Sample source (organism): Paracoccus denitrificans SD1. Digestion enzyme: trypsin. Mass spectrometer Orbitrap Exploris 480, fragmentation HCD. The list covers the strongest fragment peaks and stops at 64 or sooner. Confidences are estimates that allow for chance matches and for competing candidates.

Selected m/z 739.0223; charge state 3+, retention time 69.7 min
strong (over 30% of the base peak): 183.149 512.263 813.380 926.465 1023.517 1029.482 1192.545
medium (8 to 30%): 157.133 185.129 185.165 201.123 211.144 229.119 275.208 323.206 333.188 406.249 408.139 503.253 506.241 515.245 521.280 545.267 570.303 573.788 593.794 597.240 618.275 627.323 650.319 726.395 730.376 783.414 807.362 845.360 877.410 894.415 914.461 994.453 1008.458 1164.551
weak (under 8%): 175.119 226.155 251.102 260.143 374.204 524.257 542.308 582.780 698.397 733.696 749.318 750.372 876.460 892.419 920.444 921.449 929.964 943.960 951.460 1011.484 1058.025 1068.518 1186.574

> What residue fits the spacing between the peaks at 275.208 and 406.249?
Delta = 131.041; match: methionine (M) (residue mass 131.040).

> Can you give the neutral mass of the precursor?
The neutral mass is 2214.045 Da, from (m/z − 1.00728) × 3.

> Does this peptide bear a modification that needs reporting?
No, none to report.

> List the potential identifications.
ALTFHGVGMDYPIYEDMKK
How sure: 0.99

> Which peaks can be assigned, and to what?
1029.482	b10
813.380	y6
1023.517	y8
512.263	y8^2
1192.545	b11
183.149	int PI-CO
926.465	y7
157.133	a2
726.395	b7
650.319	y5
211.144	int PI
408.139	int YED
406.249	y3
1164.551	a11
618.275	int PIYED
185.129	b2
506.241	b10-H2O^2
521.280	y4
570.303	b5
515.245	b10^2
783.414	b8
275.208	y2
627.323	b6
593.794	y9^2
914.461	b9
503.253	y8-H2O^2
374.204	int YPI
260.143	int MK
749.318	int PIYEDM
1186.574	y9
698.397	a7
542.308	a5

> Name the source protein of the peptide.
Amino acid/amide ABC transporter substrate-binding protein, HAAT family (Pden_0052, A1AY25), residues 271 to 289.